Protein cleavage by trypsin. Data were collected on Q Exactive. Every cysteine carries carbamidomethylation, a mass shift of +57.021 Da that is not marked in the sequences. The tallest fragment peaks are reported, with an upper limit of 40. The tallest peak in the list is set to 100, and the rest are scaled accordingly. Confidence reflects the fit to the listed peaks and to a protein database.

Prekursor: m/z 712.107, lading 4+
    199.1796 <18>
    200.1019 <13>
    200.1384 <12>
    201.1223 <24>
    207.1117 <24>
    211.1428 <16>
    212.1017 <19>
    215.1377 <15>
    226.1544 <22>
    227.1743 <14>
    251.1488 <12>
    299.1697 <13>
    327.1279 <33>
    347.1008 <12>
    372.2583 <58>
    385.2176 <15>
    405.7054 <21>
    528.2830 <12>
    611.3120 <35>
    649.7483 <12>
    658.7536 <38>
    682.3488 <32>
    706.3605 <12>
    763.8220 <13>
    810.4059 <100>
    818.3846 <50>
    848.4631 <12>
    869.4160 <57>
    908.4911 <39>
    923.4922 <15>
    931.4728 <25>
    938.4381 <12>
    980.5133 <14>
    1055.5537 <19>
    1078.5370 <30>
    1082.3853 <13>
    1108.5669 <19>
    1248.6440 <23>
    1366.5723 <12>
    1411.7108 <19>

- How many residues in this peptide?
  It has 25 residues.

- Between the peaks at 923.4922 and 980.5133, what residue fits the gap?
  Observed 57.0211, residue mass 57.0215, matched to glycine (G).

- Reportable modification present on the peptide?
  No modification to report.

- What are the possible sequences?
  ERVPEAQLGQPNDYGLFLSDEDPKK (99%)

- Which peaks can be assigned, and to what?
  372.2583 y3; 818.3846 y7; 931.4728 y8; 1078.5370 y9; 1248.6440 y11; 1411.7108 y12; 706.3605 y12++; 869.4160 y15++; 385.2176 b3; 611.3120 b5; 682.3488 b6; 810.4059 b7; 405.7054 b7++; 923.4922 b8; 980.5133 b9; 1108.5669 b10; 200.1019 internal AQ; 201.1223 internal LS; 212.1017 internal PN; 226.1544 internal PK; 299.1697 internal QLG; 327.1279 internal PND

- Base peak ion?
  The peak at m/z 810.4059 is the ion b7, which here means the first 7 residues (ERVPEAQ), charge 1+.

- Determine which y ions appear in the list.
  y3, y7, y8, y9, y11, y12 and y15.

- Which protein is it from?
  Talin 1 (TLN1, A0A671YKR0), residues 41 to 65.